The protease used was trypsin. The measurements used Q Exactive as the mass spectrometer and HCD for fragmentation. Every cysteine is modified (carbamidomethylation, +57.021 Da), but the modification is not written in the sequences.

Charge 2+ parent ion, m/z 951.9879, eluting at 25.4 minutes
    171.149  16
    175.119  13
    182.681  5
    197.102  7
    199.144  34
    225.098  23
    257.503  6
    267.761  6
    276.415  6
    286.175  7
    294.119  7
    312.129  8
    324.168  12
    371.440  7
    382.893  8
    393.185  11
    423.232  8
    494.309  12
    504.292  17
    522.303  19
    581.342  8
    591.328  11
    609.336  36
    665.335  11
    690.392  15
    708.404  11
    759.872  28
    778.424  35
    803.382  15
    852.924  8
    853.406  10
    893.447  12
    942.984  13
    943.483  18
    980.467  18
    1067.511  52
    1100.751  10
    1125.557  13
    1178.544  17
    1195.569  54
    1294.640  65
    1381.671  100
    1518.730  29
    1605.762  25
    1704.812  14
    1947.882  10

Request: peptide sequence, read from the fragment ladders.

Precursor at m/z 951.9879 and 2+, hence neutral mass 1901.961 Da.

Starting from water plus a proton (19.018), the y series reads from the C-terminus:
y1 175.119: +156.101 = R
y 665.335: +490.216 = unidentified residues
y 778.424: +113.089 = L/I
y 893.447: +115.023 = D
y 1067.511: +174.064 = a mass that would fit S + S
y 1195.569: +128.058 = Q
y 1294.640: +99.071 = V
y 1381.671: +87.031 = S
y 1518.730: +137.059 = H
y 1605.762: +87.032 = S
Last y ion to MH+: 297.21 = unidentified residues

b ions in order from the N-terminus, measured from a proton (1.007):
b2 199.144: +198.137 = a mass that would fit V + V
b 522.303: +323.159 = unidentified residues
b 609.336: +87.033 = S
b 708.404: +99.068 = V
b 1125.557: +417.153 = unidentified residues

Between the cleavages of b 199.144 and y 1605.762, by the precursor mass: 99.07 = V

Reading, N- to C-terminus: <gap 198.137>VSHSVQ<gap 174.064>DL<gap 490.216>R (unresolved stretches are given as masses). L is written for L/I.

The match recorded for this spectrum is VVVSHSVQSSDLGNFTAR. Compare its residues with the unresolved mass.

VV weighs 198.137, for the gap of 198.137.
SS weighs 174.064, for the gap of 174.064.
GNFTA weighs 490.218, for the gap of 490.216.
Its calculated mass is 1901.960 Da, and the precursor gives 1901.961.

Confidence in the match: confident
Fragment assignments: y13 1381.67, y12 1294.64, y11 1195.57, y10 1067.51, b6 609.34, y7 778.42, b2 199.14, y14 1518.73, y14++ 759.87, y15 1605.76, internal SH 225.10, b5 522.30, parent-H2O++ isotope 943.48, y11-NH3 1178.54, b5-H2O 504.29, a2 171.15, y15++ 803.38, b7-H2O 690.39, parent-H2O++ 942.98, b11 1125.56, y1 175.12, internal VSH 324.17, y8 893.45, a5 494.31, b6-H2O 591.33, y6 665.34, b7 708.40, y16++ 852.92, internal SHS 312.13, internal VVSH 423.23, a6 581.34, internal VVS 286.18, internal SH-CO 197.10, internal SHS-H2O 294.12